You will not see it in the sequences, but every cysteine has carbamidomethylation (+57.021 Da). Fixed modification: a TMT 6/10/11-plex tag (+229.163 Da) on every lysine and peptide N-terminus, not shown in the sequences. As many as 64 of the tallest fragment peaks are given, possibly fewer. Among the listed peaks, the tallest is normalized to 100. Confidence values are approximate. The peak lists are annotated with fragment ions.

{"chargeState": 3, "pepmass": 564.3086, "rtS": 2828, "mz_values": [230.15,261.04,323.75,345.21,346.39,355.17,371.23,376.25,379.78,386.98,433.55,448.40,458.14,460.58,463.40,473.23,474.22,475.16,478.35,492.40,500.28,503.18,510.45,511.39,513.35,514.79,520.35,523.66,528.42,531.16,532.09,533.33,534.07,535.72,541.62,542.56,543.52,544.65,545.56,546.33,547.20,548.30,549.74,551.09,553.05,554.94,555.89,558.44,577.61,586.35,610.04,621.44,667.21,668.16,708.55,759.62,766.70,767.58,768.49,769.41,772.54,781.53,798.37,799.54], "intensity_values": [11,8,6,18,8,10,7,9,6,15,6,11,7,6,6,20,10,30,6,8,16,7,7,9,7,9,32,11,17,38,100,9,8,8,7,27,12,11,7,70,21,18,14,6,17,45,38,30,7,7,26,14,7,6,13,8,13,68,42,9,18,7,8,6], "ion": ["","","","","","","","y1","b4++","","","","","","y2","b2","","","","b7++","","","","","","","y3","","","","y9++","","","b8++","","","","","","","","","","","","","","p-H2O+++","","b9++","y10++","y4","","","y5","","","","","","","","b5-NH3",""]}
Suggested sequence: QDREGPASTGSK
Reliability: almost certain
Calculated monoisotopic mass: 1689.9052 Da | Matched intensity: 27% | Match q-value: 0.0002 | Protein match: Protein FAM171A1 (FAM171A1, Q5VUB5) | Organism: Homo sapiens | Measured neutral mass: 1689.904 Da | Order taken from the database: Q1-D2, G5-A7

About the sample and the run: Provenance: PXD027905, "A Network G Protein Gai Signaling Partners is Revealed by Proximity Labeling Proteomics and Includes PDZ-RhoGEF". Species: Homo sapiens. The protease used was trypsin. Setup: Orbitrap Fusion, CID. Fragment m/z values are accurate only to about 0.5.